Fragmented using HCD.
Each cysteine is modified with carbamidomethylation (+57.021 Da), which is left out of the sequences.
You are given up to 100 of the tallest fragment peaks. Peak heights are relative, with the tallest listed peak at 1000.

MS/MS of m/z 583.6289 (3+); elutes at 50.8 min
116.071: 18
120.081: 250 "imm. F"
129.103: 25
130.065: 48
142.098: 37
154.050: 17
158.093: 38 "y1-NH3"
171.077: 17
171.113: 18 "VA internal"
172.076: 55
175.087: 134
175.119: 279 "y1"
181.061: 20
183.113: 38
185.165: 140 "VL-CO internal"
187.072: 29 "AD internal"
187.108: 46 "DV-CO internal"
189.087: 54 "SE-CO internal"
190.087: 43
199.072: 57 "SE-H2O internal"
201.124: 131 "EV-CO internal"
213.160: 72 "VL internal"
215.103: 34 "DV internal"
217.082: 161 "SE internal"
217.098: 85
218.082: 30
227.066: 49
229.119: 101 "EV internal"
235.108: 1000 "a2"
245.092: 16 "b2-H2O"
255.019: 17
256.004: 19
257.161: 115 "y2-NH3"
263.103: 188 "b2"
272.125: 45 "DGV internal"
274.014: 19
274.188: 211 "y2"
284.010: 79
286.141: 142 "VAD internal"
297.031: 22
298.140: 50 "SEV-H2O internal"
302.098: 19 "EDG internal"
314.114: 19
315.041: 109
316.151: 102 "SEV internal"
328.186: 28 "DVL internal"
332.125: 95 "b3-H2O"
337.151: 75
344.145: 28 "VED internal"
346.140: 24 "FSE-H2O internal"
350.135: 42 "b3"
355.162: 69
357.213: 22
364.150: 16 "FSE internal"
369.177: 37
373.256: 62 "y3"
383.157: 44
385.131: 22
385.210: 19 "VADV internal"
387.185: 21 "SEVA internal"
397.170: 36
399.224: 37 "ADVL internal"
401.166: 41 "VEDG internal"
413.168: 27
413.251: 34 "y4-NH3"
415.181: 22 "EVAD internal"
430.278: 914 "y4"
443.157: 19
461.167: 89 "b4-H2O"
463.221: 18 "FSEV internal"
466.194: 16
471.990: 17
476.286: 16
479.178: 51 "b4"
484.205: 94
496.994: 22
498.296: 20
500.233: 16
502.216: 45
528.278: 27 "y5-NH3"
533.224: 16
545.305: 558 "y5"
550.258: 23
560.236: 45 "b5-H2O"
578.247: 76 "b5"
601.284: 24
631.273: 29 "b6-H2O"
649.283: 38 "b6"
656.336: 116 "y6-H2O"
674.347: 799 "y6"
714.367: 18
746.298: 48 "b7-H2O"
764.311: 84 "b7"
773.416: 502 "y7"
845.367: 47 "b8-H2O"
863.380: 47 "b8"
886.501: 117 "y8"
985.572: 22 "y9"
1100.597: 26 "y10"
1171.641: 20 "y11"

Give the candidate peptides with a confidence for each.
1) DFSEVADVLVEDGVVR | very high, 99%

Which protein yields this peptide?
Dihydropyrimidinase (DPYS, Q14117), residues 18 to 33.